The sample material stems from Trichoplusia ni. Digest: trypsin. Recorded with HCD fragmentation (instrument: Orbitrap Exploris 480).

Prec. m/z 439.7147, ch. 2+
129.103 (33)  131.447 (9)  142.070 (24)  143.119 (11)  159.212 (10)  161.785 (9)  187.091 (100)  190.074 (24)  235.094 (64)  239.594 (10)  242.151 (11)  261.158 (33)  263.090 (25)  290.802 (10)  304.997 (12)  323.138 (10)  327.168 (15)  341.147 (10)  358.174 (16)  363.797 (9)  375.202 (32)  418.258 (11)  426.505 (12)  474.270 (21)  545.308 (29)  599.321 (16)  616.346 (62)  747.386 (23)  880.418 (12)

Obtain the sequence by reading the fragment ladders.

For precursor m/z 439.7147 and charge 2+: neutral mass 877.415 Da.

The y ladder begins at 19.018 (water plus a proton) and is read from the C-terminus:
y2 261.158: +242.140 = possibly E + L/I, or K + N (order not shown)
y3 375.202: +114.044 = N
y4 474.270: +99.068 = V
y5 545.308: +71.038 = A
y6 616.346: +71.038 = A
y7 747.386: +131.040 = M
Step from the last y ion to MH+: 131.04 = M

Partial sequence: MMAAVN[gap 242.140].

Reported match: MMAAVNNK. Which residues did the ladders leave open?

NK weighs 242.138, for the gap of 242.140.
Calculated mass 877.415 Da; observed 877.415 Da.

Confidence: 99%
Assigned peaks: 129.103 y1-H2O | 235.094 a2 | 242.151 internal AAV | 261.158 y2 | 263.090 b2 | 358.174 y3-NH3 | 375.202 y3 | 474.270 y4 | 545.308 y5 | 599.321 y6-NH3 | 616.346 y6 | 747.386 y7